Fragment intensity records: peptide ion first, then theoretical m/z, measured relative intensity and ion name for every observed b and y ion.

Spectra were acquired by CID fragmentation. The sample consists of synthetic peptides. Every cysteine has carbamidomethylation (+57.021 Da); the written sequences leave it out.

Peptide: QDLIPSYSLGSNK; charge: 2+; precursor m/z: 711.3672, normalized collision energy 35
244.093	3	b2
261.156	1	y2
348.188	1	y3
357.177	19	b3
384.698	1	y7++
405.209	1	y4
428.214	1	y8++
470.261	20	b4
476.740	4	y9++
518.293	1	y5
533.282	1	y10++
567.314	1	b5
589.824	1	y11++
605.325	2	y6
647.338	1	y12++
654.346	1	b6
768.389	1	y7
817.409	1	b7
855.421	1	y8
904.441	1	b8
952.473	100	y9
1017.525	1	b9
1065.557	6	y10
1074.547	1	b10
1161.579	1	b11
1178.642	2	y11
1275.622	1	b12
1293.668	1	y12

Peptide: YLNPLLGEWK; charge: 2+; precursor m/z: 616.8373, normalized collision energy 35
277.155	25	b2
333.192	10	y2
373.216	3	y6++
391.198	34	b3
421.742	3	y7++
462.235	5	y3
478.764	27	y8++
488.250	5	b4
519.256	32	y4
535.306	1	y9++
601.334	8	b5
632.340	11	y5
714.419	17	b6
745.424	5	y6
771.440	2	b7
842.477	100	y7
900.483	9	b8
956.520	82	y8
1069.604	4	y9
1086.562	6	b9

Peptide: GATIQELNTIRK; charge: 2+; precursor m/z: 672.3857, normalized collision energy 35
230.114	7	b3
303.214	8	y2
343.198	11	b4
372.740	3	y6++
416.298	6	y3
437.261	4	y7++
471.256	17	b5
501.291	12	y8++
517.346	15	y4
557.833	31	y9++
599.333	15	b11++
600.299	9	b6
608.356	36	y10++
631.389	35	y5
643.875	100	y11++
713.383	5	b7
744.473	35	y6
827.426	3	b8
873.515	66	y7
928.473	5	b9
1001.574	62	y8
1041.557	2	b10
1114.658	6	y9
1197.659	17	b11
1215.706	11	y10
1286.743	1	y11

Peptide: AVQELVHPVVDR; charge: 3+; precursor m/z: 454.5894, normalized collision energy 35
171.113	10	b2
175.119	1	y1
195.111	1	y3++
290.146	1	y2
293.171	2	y5++
299.171	4	b3
361.701	11	y6++
389.214	1	y3
389.216	1	b7++
411.235	12	y7++
428.214	2	b4
467.777	7	y8++
487.277	1	b9++
488.283	1	y4
532.298	19	y9++
536.811	1	b10++
541.298	4	b5
585.336	2	y5
594.325	1	b11++
596.328	100	y10++
640.366	3	b6
645.862	1	y11++
722.394	1	y6
777.425	1	b7
821.463	1	y7
934.547	1	y8

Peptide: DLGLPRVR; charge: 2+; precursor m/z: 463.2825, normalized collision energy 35
175.119	3	y1
229.118	3	b2
264.174	3	y4++
274.187	1	y2
286.140	8	b3
320.716	1	y5++
349.227	5	y6++
376.227	1	b7++
399.224	1	b4
405.769	100	y7++
430.288	1	y3
496.277	1	b5
527.341	8	y4
640.425	1	y5
652.378	1	b6
697.447	2	y6
751.446	3	b7
810.531	1	y7

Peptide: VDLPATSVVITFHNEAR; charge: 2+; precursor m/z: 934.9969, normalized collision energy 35
328.187	1	b3
375.199	4	y3
425.239	2	b4
489.242	14	y4
494.254	1	y8++
496.277	7	b5
543.788	2	y9++
593.322	4	y10++
597.324	6	b6
626.300	27	y5
684.356	4	b7
687.362	17	y12++
722.881	2	y13++
771.407	100	y14++
773.369	38	y6
783.425	11	b8
812.422	4	b15++
827.949	92	y15++
847.941	3	b16++
874.417	75	y7
882.493	27	b9
885.463	4	y16++
987.501	65	y8
995.577	8	b10
1086.569	86	y9
1096.625	3	b11
1185.637	20	y10
1243.693	2	b12
1272.670	38	y11
1373.717	17	y12
1380.752	8	b13
1444.754	5	y13
1494.795	3	b14
1541.807	11	y14
1623.838	9	b15
1654.891	1	y15
1694.875	4	b16

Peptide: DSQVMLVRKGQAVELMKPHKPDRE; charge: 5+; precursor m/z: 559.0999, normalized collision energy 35
203.066	10	b2
210.098	1	y3++
215.450	1	y5+++
258.624	11	y4++
261.137	1	y6+++
304.162	6	y2
322.672	5	y5++
331.125	8	b3
336.186	1	y8+++
353.199	1	b9+++
372.206	2	b10+++
391.201	2	y6++
419.188	6	y3
430.193	13	b4
438.571	3	b12+++
465.247	4	b8++
471.594	7	b13+++
493.598	12	y12+++
503.775	7	y8++
514.608	4	b14+++
516.241	72	y4
517.277	26	y13+++
529.295	21	b9++
552.303	5	b15+++
561.234	4	b5
569.295	8	y9++
578.970	14	y15+++
621.668	9	y16+++
621.835	9	b11++
625.837	21	y10++
638.682	8	b17+++
644.336	100	y5
657.353	18	b12++
674.318	18	b6
690.359	49	y11++
706.725	11	y18+++
706.888	11	b13++
716.719	19	b19+++
739.893	10	y12++
744.420	19	y19+++
759.417	22	b20+++
771.409	12	b14++
773.386	4	b7
775.411	7	y13++
781.395	4	y6
788.100	16	y20+++
791.768	4	b21+++
827.951	2	b15++
839.441	2	y14++
863.809	1	y22+++
878.448	4	y7
882.144	1	b23+++
893.471	2	b16++
929.487	1	b8
931.999	1	y16++
957.519	1	b17++
1006.045	1	b18++
1006.543	1	y8
1057.582	1	b9
1059.584	1	y18++
1074.574	1	b19++
1114.604	1	b10
1231.180	1	y21++
1242.662	1	b11
1244.662	1	b22++
1250.667	1	y10

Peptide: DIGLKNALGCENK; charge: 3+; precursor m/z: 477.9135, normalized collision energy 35
147.113	1	y1
229.118	10	b2
261.156	1	y2
264.163	1	b5++
275.618	1	y4++
286.140	1	b3
304.129	3	y5++
321.184	1	b6++
356.703	2	b7++
360.671	1	y6++
390.198	2	y3
396.189	1	y7++
399.224	6	b4
413.245	10	b8++
441.756	2	b9++
453.211	1	y8++
517.258	4	y9++
521.771	1	b10++
527.319	1	b5
550.229	2	y4
573.800	2	y10++
586.292	1	b11++
602.311	100	y11++
607.250	19	y5
641.362	1	b6
643.314	1	b12++
712.399	7	b7
720.334	1	y6
791.372	1	y7
825.483	1	b8
882.504	1	b9
905.415	1	y8